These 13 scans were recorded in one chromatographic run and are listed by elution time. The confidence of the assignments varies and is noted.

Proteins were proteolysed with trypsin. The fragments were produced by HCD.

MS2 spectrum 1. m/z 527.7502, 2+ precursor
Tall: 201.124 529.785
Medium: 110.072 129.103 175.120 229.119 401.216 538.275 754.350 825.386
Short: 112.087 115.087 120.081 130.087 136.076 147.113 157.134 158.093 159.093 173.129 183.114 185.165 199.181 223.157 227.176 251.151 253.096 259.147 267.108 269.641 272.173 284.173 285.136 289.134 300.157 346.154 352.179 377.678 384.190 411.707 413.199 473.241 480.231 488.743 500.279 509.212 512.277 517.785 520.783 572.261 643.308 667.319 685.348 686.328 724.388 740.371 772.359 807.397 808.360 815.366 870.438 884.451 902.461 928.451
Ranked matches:
  DIASEHPER as its M+1 isotope, fairly high
Assignments: 110.07 (imm. H); 112.09 (imm. R-17); 158.09 (y(1)-17); 175.12 (y(1)); 201.12 (a(2)); 229.12 (b(2)); 267.11 (internal EH); 269.64 (y(4)(2+)); 300.16 (b(3)); 377.68 (y(6)(2+)); 384.19 (y(3)-17); 401.22 (y(3)); 413.20 (y(7)(2+)); 538.28 (y(4)); 667.32 (y(5)); 754.35 (y(6)); 808.36 (y(7)-17); 825.39 (y(7))

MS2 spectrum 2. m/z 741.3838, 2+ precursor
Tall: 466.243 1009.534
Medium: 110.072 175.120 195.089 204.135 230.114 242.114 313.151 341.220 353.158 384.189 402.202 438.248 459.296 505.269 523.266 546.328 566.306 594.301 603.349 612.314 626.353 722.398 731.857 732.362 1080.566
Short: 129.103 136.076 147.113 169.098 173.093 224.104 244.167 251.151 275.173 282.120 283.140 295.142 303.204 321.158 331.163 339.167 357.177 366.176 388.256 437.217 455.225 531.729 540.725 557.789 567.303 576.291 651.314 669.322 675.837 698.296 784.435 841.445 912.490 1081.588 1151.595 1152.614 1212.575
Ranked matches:
  ATSAAAPASQPSTPPK, high
Assignments: 129.10 (y(1)-18); 147.11 (y(1)); 173.09 (b(2)); 230.11 (internal SAA); 242.11 (b(3)-18); 244.17 (y(2)); 313.15 (b(4)-18); 331.16 (b(4)); 341.22 (y(3)); 384.19 (b(5)-18); 402.20 (b(5)); 455.23 (b(6)-18); 505.27 (y(10)(2+)); 567.30 (y(12)-18(2+)); 626.35 (y(6)); 841.45 (y(8)); 912.49 (y(9)); 1009.53 (y(10)); 1080.57 (y(11)); 1151.60 (y(12))

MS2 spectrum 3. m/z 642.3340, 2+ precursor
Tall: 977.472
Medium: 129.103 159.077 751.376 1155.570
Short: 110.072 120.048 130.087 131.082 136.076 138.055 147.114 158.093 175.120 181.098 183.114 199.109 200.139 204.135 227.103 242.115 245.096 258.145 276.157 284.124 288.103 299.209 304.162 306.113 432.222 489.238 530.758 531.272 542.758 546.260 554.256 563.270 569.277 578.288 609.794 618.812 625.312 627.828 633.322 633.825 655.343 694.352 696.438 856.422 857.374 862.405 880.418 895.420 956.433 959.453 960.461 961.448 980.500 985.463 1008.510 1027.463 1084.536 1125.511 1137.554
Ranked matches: unknown

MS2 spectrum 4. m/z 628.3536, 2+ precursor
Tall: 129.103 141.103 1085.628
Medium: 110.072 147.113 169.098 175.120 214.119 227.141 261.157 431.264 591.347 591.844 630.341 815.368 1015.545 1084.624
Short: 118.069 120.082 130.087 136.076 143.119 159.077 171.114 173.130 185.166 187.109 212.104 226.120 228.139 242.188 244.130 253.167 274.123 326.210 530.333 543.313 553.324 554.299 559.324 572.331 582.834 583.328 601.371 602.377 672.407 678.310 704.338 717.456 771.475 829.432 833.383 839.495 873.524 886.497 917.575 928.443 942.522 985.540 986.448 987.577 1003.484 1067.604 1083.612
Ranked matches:
  VNVLFEHIQR as its M+1 isotope, medium
  GTLPDVVDPTIK as its M+1 isotope, very low
Assignments, assuming the first: 110.07 (imm. H); 120.08 (imm. F); 175.12 (y(1)); 214.12 (b(2)); 553.32 (y(4)); 829.43 (y(6)); 942.52 (y(7))

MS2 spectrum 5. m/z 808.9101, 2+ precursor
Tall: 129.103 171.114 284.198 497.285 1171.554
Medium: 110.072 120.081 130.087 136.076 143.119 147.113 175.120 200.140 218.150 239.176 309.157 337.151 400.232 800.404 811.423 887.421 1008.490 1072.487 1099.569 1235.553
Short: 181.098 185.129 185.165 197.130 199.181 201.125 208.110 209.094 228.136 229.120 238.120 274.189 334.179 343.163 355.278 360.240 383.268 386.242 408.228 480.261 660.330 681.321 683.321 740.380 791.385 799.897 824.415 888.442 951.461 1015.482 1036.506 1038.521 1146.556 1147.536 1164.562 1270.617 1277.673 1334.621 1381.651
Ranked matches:
  NKRAM(+15.99)AAGPEEVQAK as its M+1 isotope, very low
  LLETTFNDHDAALR as its M+1 isotope, very low
Assignments, assuming the first: 129.10 (y(1)-18); 130.09 (y(1)-17); 147.11 (y(1)); 200.14 (y(2)-18); 201.13 (y(2)-17); 218.15 (y(2)); 799.90 (precursor-17(2+)); 800.40 (y(7)); 1146.56 (y(11)); 1171.55 (b(11)); 1270.62 (b(12)); 1381.65 (b(13)-17)

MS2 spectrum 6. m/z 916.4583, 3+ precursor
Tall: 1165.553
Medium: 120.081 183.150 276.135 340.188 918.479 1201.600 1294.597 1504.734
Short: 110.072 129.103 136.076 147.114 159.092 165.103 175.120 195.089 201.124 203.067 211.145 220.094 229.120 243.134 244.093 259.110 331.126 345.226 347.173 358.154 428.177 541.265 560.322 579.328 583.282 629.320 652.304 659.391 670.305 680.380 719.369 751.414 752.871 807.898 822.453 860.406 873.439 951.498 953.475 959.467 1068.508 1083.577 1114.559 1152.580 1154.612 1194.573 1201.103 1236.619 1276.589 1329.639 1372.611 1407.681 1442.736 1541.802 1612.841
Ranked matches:
  FQAPTGTGTHHAVLQSYEYVSQGLR, high
Assignments: 110.07 (imm. H); 120.08 (imm. F); 136.08 (imm. Y); 175.12 (y(1)); 259.11 (b(2)-17); 276.14 (b(2)); 345.23 (y(3)); 347.17 (b(3)); 560.32 (y(5)); 659.39 (y(6)); 822.45 (y(7)); 951.50 (y(8)); 1114.56 (y(9)); 1152.58 (y(21)(2+)); 1201.10 (y(22)(2+)); 1201.60 (y(10)); 1236.62 (y(23)(2+)); 1329.64 (y(11)); 1442.74 (y(12)); 1541.80 (y(13)); 1612.84 (y(14))

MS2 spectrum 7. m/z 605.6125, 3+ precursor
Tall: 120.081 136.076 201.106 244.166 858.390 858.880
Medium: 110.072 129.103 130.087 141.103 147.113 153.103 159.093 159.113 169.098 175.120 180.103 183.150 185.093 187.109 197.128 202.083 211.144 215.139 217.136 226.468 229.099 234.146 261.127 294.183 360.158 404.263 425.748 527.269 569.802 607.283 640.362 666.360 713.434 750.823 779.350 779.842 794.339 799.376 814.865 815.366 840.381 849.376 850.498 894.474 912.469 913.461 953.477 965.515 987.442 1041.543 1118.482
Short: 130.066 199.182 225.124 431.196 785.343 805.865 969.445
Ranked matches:
  VSAGLAENQSLSEAWSK and a calcium ion in place of two protons (+37.947 Da), position not fixed by the fragments, low
Assignments: 129.10 (y(1)-18); 130.09 (y(1)-17); 147.11 (y(1)); 159.09 (imm. W); 159.11 (a(2)); 169.10 (b(2)-18); 187.11 (b(2)); 234.15 (y(2)); 779.35 (y(14)(2+)); 805.87 (y(15)-18(2+)); 814.87 (y(15)(2+)); 815.37 (y(15)(2+) isotope); 849.38 (y(16)-18(2+)); 858.39 (y(16)(2+))

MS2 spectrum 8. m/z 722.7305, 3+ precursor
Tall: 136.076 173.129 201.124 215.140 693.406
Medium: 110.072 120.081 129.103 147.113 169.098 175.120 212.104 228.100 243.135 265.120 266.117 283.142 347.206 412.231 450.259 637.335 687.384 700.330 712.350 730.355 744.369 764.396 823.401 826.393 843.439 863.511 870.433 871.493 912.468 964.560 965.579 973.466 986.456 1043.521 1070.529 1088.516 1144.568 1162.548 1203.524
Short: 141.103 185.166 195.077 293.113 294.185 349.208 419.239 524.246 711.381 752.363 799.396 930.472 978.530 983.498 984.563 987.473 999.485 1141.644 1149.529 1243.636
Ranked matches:
  AYHGSTLISASLTGLPALHQK as its M+1 isotope, fairly high
Assignments: 110.07 (imm. H); 129.10 (y(1)-18); 136.08 (imm. Y); 147.11 (y(1)); 347.21 (y(6)(2+)); 412.23 (y(3)); 419.24 (internal PALH); 693.41 (y(6)); 730.36 (b(7)); 843.44 (b(8)); 863.51 (y(8)); 912.47 (b(9)-18); 930.47 (b(9)); 964.56 (y(9)); 983.50 (b(10)-18); 1070.53 (b(11)-18)

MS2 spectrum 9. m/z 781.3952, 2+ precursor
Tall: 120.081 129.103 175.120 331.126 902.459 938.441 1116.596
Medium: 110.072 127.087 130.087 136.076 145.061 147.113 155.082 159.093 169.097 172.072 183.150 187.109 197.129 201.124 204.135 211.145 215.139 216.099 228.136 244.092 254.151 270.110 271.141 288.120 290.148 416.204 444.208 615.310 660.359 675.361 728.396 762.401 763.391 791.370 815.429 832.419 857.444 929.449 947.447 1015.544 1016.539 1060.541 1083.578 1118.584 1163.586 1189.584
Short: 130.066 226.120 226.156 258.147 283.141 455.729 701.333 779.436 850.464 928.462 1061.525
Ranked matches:
  SGADITISSLPIDDR as its M+2 isotope, fairly high
Assignments: 145.06 (b(2)); 175.12 (y(1)); 216.10 (b(3)); 244.09 (internal GAD); 290.15 (y(2)); 331.13 (b(4)); 444.21 (b(5)); 615.31 (y(5)); 728.40 (y(6)); 815.43 (y(7)); 832.42 (b(9)); 902.46 (y(8)); 1015.54 (y(9)); 1016.54 (y(9) isotope); 1116.60 (y(10))

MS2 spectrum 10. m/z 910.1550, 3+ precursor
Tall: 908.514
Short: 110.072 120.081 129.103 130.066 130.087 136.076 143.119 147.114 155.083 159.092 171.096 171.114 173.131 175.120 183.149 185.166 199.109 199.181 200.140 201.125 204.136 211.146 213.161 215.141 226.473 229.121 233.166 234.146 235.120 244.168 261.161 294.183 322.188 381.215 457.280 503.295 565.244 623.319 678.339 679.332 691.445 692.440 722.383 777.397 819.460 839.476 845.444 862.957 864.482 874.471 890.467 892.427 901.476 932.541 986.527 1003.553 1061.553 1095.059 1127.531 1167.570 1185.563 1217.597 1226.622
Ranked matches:
  SENPHIVILPSPGM(+15.99)GHLIPLVEFSK as its M+1 isotope, low
  SENPHIVILPSP(+15.99)GMGHLIPLVEFSK as its M+1 isotope, very low
Assignments, assuming the first: 110.07 (imm. H); 120.08 (imm. F); 129.10 (y(1)-18); 130.09 (y(1)-17); 147.11 (y(1)); 234.15 (y(2)); 381.22 (y(3)); 565.24 (b(5)); 722.38 (y(13)(2+)); 777.40 (b(7)); 819.46 (y(7)); 862.96 (y(16)(2+)); 890.47 (b(8)); 932.54 (y(8)); 986.53 (b(9)-17); 1003.55 (b(9))

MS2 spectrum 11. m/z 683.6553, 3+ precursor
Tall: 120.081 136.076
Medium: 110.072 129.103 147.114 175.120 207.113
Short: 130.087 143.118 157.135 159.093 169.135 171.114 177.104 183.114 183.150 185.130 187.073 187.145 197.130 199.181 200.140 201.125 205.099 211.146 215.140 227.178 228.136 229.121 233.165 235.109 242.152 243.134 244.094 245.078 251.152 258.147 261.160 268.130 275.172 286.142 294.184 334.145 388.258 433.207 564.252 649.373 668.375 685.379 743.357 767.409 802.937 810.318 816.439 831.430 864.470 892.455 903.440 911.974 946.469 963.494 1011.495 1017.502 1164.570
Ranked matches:
  PSTFMMDYLANEFNIQK, high
Assignments: 120.08 (imm. F); 129.10 (y(1)-18); 130.09 (y(1)-17); 136.08 (imm. Y); 147.11 (y(1)); 157.14 (internal LA-28); 185.13 (internal LA); 200.14 (internal NI-28); 228.14 (internal NI); 242.15 (internal IQ); 244.09 (internal NE); 258.15 (a(3)); 268.13 (b(3)-18); 275.17 (y(2)); 286.14 (b(3)); 388.26 (y(3)); 433.21 (b(4)); 564.25 (b(5)); 649.37 (y(5)); 743.36 (y(12)(2+)); 810.32 (b(7)); 892.46 (y(7)); 946.47 (y(8)-17); 963.49 (y(8))

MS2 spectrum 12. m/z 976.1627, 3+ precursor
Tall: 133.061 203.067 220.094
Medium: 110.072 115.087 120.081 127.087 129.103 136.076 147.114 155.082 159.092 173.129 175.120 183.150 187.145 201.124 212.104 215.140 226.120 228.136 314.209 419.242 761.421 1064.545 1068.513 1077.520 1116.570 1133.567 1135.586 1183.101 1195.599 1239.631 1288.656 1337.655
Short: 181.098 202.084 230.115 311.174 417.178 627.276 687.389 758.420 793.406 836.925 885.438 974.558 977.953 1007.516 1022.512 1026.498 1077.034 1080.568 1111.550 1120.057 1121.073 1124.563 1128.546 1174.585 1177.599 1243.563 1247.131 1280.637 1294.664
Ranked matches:
  SLLVWDLTNPIQATQDSSSEYGVPFR as its M+3 isotope, low
Assignments: 120.08 (imm. F); 136.08 (imm. Y); 159.09 (imm. W); 173.13 (a(2)); 175.12 (y(1)); 201.12 (b(2)); 314.21 (b(3)); 419.24 (y(3)); 1128.55 (y(10)); 1243.56 (y(11))

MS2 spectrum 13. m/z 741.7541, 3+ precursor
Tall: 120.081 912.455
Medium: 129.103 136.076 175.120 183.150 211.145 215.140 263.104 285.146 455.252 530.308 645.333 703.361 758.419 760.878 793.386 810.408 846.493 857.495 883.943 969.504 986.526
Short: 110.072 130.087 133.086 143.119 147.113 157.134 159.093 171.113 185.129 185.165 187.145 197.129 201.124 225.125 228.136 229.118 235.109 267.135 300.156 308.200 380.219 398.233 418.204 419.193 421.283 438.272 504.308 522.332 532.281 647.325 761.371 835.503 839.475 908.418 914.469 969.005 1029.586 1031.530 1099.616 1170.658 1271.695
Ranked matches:
  FDVGLPPILTALEVLDNQIR, medium
Assignments: 120.08 (imm. F); 175.12 (y(1)); 235.11 (a(2)); 263.10 (b(2)); 308.20 (internal LPP); 419.19 (b(4)); 421.28 (internal LPPI); 522.33 (internal PPILT); 530.31 (y(4)); 532.28 (b(5)); 645.33 (y(5)); 758.42 (y(6)); 839.48 (b(8)); 846.49 (y(15)(2+)); 857.50 (y(7)); 969.50 (y(8)-17); 986.53 (y(8)); 1029.59 (y(19)-18(2+)); 1099.62 (y(9)); 1170.66 (y(10)); 1271.70 (y(11))